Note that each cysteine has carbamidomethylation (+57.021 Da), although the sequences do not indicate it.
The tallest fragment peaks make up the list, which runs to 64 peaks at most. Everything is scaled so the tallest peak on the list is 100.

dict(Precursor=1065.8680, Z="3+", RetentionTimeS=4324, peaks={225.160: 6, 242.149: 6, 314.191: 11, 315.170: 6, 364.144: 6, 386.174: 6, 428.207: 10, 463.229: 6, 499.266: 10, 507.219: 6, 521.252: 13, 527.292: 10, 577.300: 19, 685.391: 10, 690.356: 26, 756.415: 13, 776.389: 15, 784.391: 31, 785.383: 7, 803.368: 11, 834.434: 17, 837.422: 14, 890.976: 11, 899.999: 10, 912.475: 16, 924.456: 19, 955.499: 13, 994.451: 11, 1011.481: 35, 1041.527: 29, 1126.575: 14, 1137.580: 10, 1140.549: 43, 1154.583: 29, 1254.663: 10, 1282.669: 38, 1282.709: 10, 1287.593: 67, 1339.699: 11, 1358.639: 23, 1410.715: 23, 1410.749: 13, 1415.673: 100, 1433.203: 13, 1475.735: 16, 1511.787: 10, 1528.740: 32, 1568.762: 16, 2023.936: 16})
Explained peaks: 463.229 (y4), 690.356 (y6), 837.422 (y7), 924.456 (y8), 1011.481 (y9), 1140.549 (y10), 1287.593 (y11), 1358.639 (y12), 1415.673 (y13), 1528.740 (y14), 527.292 (b4), 912.475 (b7), 1041.527 (b8), 521.252 (b8++), 1154.583 (b9), 1282.669 (b10), 1410.715 (b11), 1511.787 (b12), 1568.762 (b13), 834.434 (b14++), 890.976 (b15++), 315.170 (y3-NH3), 994.451 (y9-NH3), 1137.580 (b9-NH3), 776.389 (b13-NH3++), 242.149 (LQ internal)
Sequence: RLEQWAQELQQTGVLGAFESSFLNMQGK
Probability: 99%
Mods: none; Monoisotopic mass: 3194.5819 Da; Precursor error: +0.1 ppm; Intensity explained: 70%; Bond coverage: 18 of 27; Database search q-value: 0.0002; Observed mass: 3194.582 Da

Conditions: Organism(s): Mus musculus. Brain capillary fractions isolated from single mouse brains and whole brain lysates; trypsin digestion with phase transfer surfactant; nanoLC on TripleTOF, information-dependent acquisition (IDA) and DIA/SWATH for quantification. Peptides were generated by digestion with trypsin. Instrument | TripleTOF 5600.